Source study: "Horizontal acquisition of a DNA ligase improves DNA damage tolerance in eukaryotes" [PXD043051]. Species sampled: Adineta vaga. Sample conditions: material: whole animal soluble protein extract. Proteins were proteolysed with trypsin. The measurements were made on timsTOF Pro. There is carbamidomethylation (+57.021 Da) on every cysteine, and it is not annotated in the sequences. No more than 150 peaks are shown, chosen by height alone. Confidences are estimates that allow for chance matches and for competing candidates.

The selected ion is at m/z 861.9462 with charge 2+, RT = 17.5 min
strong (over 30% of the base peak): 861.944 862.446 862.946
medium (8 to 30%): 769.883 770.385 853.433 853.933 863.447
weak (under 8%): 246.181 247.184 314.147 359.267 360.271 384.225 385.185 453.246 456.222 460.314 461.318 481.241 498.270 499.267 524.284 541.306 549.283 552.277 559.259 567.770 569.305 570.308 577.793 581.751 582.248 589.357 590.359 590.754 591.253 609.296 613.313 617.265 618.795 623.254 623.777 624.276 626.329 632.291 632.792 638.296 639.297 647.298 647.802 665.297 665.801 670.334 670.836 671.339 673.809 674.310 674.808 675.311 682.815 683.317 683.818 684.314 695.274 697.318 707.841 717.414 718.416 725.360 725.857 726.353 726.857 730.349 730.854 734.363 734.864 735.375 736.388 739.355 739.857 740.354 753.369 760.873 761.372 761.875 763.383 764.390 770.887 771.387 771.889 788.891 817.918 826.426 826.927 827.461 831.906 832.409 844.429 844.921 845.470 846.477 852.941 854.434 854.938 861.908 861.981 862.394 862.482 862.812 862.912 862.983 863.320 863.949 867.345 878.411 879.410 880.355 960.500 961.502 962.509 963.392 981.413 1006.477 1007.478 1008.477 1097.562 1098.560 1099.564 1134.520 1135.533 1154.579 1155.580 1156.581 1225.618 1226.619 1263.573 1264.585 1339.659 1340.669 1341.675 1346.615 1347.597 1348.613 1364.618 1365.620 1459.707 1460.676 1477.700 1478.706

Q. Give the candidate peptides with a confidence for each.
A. AIAQNAGHDQQETIVK [99%]

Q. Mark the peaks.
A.
246.18  y2
247.18  y2 iso1
314.15  int AQN
359.27  y3
360.27  y3 iso1
384.23  b4
385.19  int AQNA
460.31  y4
461.32  y4 iso1
481.24  b5-NH3
498.27  b5
541.31  a6
549.28  y9²⁺
552.28  b6-NH3
559.26  b11-NH3²⁺
567.77  b11²⁺
569.31  b6
570.31  b6 iso1
577.79  y10²⁺
589.36  y5
590.36  y5 iso1
609.30  b7-NH3
613.31  y11²⁺
623.78  b12-NH3²⁺
624.28  b12-NH3²⁺ iso1
626.33  b7
632.29  b12²⁺
632.79  b12²⁺ iso1
670.33  y12²⁺
670.84  y12²⁺ iso1
671.34  y12²⁺ iso2
673.81  b13-H2O²⁺
674.31  b13-H2O²⁺ iso1
674.81  b13-H2O²⁺ iso2
675.31  b13-H2O²⁺ iso3
682.82  b13²⁺
683.32  b13²⁺ iso1
683.82  b13²⁺ iso2
684.31  b13²⁺ iso3
717.41  y6
718.42  y6 iso1
725.36  y13-H2O²⁺
725.86  y13-NH3²⁺
726.35  y13-NH3²⁺ iso1
726.86  y13-NH3²⁺ iso2
730.35  b14-H2O²⁺
730.85  b14-H2O²⁺ iso1
734.36  y13²⁺
734.86  y13²⁺ iso1
739.36  b14²⁺
760.87  y14-H2O²⁺
761.37  y14-NH3²⁺
761.88  y14-NH3²⁺ iso1
763.38  b8
764.39  b8 iso1
769.88  y14²⁺
770.39  y14²⁺ iso1
770.89  y14²⁺ iso2
771.39  y14²⁺ iso3
788.89  b15²⁺
817.92  y15-NH3²⁺
826.43  y15²⁺
826.93  y15²⁺ iso1
827.46  y7-H2O
845.47  y7
846.48  y7 iso1
852.94  parent-H2O²⁺
853.43  parent-NH3²⁺
853.93  parent-NH3²⁺ iso1
854.43  parent-NH3²⁺ iso2
854.94  parent-NH3²⁺ iso3
861.94  parent²⁺
862.45  parent²⁺ iso1
878.41  b9
879.41  b9 iso1
960.50  y8
961.50  y8 iso1
962.51  y8 iso2
1006.48  b10
1007.48  b10 iso1
1008.48  b10 iso2
1097.56  y9
1098.56  y9 iso1
1099.56  y9 iso2
1134.52  b11
1135.53  b11 iso1
1154.58  y10
1155.58  y10 iso1
1156.58  y10 iso2
1225.62  y11
1226.62  y11 iso1
1263.57  b12
1264.59  b12 iso1
1339.66  y12
1340.67  y12 iso1
1341.68  y12 iso2
1346.62  b13-H2O
1347.60  b13-NH3
1364.62  b13
1365.62  b13 iso1
1459.71  b14-H2O
1460.68  b14-NH3
1477.70  b14
1478.71  b14 iso1

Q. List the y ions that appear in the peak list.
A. y2, y3, y4, y5, y6, y7, y8, y9, y10, y11, y12, y13, y14 and y15.

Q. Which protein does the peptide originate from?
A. T-complex protein 1 subunit zeta (EDS130_LOCUS31290, A0A815EN73, Adineta ricciae), residues 452 to 467; number of other genes with the same peptide: 10.